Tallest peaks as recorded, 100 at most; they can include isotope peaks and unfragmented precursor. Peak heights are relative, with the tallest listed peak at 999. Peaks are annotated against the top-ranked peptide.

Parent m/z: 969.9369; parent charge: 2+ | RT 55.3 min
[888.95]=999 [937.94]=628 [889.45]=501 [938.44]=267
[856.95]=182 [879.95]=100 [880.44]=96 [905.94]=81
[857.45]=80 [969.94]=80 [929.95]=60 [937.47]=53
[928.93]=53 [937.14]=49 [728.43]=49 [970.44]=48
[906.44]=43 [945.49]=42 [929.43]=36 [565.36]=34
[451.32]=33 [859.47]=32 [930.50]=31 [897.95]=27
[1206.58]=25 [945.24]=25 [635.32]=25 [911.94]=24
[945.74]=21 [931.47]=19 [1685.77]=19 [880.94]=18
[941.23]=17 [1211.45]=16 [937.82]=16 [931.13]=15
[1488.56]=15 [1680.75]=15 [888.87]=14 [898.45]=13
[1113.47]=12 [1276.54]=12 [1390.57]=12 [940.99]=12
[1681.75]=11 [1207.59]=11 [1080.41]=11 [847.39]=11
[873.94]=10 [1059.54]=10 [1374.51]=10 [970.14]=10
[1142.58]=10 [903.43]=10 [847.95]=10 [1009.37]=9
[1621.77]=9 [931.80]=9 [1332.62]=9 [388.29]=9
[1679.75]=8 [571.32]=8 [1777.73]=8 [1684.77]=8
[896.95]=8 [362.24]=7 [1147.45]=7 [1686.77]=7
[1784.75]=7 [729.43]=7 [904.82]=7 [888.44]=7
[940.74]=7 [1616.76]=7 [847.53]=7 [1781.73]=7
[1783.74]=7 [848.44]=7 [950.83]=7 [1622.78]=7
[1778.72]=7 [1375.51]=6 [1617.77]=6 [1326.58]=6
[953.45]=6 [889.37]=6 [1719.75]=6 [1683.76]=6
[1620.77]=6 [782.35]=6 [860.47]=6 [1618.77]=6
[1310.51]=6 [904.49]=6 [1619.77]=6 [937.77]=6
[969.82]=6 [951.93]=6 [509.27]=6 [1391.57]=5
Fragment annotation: 451.32 [y1], 565.36 [y2], 728.43 [y3], 859.47 [y4], 930.50 [y5], 1059.54 [y6], 1206.58 [y7], 362.24 [b1], 509.27 [b2], 1009.37 [b6], 1080.41 [b7], 1211.45 [b8], 1374.51 [b9], 1488.56 [b10], 1142.58 [y7-CH4SO], 1332.62 [y9-H3PO4], 635.32 [b4-H3PO4], 782.35 [b5-H3PO4], 1113.47 [b8-H3PO4], 1147.45 [b8-CH4SO], 1276.54 [b9-H3PO4], 1310.51 [b9-CH4SO], 1390.57 [b10-H3PO4], 937.94 [precursor-CH4SO++], 969.94 [precursor++], 729.43 [y3 M+1], 860.47 [y4 M+1], 938.44 [precursor-CH4SO++ M+1], 970.44 [precursor++ M+1], 1207.59 [y7 M+1], 1375.51 [b9 M+1], 1391.57 [b10-H3PO4 M+1]
First choice: (tmtpro)-GM(ox)GS(ph)M(ox)EAMYNK(tmtpro)
Chance of being right: 0.90
Other candidates: none in contention
Modified residues: a TMTpro tag on the N-terminus, oxidation on M2, phosphorylation on S4, oxidation on M5 and a TMTpro tag on K11
Chemical formula: C65[13C]14H130N15[15N]4O28PS3
Calculated monoisotopic mass: 1937.8584 Da
Share of listed intensity explained: 33%
Bond coverage: 9 of 10
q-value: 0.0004
Taxon: Plasmodium falciparum
Measured neutral mass: 1937.859 Da
Residues the ladder does not order: G3-S4

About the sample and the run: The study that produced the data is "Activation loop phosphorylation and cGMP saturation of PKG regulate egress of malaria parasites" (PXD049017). Organism: Plasmodium falciparum 3D7. Peptides were generated by digestion with trypsin. Fragmentation was carried out by CID, with Orbitrap Eclipse as the instrument.